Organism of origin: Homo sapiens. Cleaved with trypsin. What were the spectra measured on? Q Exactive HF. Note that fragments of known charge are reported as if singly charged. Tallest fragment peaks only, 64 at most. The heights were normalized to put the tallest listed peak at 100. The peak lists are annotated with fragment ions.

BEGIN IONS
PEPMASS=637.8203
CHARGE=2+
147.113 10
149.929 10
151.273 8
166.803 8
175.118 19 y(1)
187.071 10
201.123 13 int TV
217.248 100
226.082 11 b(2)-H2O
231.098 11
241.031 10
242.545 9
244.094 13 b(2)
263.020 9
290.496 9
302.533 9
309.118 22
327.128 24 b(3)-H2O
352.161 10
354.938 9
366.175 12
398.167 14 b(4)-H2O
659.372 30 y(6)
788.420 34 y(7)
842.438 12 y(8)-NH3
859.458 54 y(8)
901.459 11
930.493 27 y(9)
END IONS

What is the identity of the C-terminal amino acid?
Arginine [R].

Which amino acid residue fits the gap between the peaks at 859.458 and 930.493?
A difference of 71.035 is observed; it matches alanine (A), residue mass 71.037.

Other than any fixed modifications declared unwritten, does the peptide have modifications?
No, nothing to report.

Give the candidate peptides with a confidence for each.
ENTAAENGLTVR
Est. probability: 0.99